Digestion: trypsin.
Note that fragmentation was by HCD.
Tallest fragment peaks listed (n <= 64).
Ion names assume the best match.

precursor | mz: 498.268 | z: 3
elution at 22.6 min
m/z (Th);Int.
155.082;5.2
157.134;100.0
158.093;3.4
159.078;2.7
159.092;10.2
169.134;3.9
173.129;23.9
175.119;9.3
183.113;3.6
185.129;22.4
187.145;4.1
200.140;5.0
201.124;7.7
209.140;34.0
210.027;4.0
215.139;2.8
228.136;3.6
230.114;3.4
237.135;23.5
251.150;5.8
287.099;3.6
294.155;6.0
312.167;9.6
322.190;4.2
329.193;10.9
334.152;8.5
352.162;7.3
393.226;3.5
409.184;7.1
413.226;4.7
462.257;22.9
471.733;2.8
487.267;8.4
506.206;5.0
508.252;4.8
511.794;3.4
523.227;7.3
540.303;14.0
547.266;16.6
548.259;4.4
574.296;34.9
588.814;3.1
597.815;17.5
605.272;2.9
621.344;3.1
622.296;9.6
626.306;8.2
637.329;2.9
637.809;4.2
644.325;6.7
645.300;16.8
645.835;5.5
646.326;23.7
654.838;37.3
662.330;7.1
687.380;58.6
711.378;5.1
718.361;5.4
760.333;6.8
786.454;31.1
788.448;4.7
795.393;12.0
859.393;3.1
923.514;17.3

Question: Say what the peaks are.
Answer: 175.119 = y1 +R, 329.193 = y3 +PG, 487.267 = y5 +GT, 574.296 = y6 +S, 687.380 = y7 +I, 786.454 = y8 +V, 923.514 = y9 +H, 462.257 = y9++, 511.794 = y10++ +V, 540.303 = y11++ +G, 597.815 = y12++ +N[Deamidated], 654.838 = y13++ +N, 711.378 = y14++ +L, 185.129 = b2 +AL, 158.093 = y1-NH3, 312.167 = y3-NH3, 588.814 = y12-H2O++, 645.835 = y13-H2O++, 646.326 = y13-NH3++, 157.134 = a2, 155.082 = PG internal, 159.078 = GT internal, 173.129 = IS-CO internal, 183.113 = IS-H2O internal, 200.140 = LN-CO internal, 201.124 = IS internal, 209.140 = VH-CO internal, 228.136 = LN internal, 237.135 = VH internal, 287.099 = NN[Deamidated]G internal, 294.155 = GVH internal, 393.226 = GVHV internal, 409.184 = N[Deamidated]GVH internal

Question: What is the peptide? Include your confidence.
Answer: ALNN[Deamidated]GVHVISGTPGR
Posterior probability: 98%

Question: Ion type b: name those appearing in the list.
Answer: b2.

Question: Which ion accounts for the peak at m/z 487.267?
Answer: What appears at m/z 487.267 is y5, namely the last 5 residues (GTPGR), charge 1+.

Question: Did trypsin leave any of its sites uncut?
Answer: Missed sites: 0.